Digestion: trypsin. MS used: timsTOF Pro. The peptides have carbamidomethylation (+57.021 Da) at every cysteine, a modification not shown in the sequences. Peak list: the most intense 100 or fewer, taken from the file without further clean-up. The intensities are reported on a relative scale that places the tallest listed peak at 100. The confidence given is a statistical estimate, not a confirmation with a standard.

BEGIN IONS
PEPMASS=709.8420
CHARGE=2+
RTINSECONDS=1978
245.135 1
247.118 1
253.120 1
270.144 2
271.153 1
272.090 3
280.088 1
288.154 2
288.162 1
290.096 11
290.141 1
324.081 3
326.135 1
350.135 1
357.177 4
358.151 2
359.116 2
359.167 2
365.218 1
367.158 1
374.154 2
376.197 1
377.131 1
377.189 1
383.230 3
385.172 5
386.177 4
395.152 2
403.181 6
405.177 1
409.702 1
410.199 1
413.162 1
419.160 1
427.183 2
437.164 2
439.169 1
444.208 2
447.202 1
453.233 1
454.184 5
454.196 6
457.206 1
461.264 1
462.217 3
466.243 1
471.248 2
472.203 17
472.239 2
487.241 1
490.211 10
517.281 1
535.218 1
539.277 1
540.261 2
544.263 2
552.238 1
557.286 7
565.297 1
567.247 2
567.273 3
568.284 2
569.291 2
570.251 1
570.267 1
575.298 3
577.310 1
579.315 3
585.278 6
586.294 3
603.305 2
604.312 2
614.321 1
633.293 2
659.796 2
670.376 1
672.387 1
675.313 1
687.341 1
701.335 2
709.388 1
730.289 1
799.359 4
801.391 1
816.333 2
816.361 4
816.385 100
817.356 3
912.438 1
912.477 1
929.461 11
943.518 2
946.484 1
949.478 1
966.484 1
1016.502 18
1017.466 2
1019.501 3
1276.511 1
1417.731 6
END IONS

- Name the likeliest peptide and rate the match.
  SDSLSIPSNLDDR (confidence 99%)

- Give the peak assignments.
  816.385 [y7]; 1016.502 [y9]; 472.203 [b5-H2O]; 290.096 [b3]; 929.461 [y8]; 490.211 [b5]; 403.181 [b4]; 585.278 [b6-H2O]; 385.172 [b4-H2O]; 799.359 [y7-NH3]; 462.217 [a5]; 272.090 [b3-H2O]; 288.154 [internal SLS]; 603.305 [b6]; 701.335 [p-NH3^2]; 270.144 [internal SLS-H2O]; 604.312 [b6 M+1]; 290.141 [y2]; 912.438 [y8-NH3]; 405.177 [y3]; 565.297 [y10^2]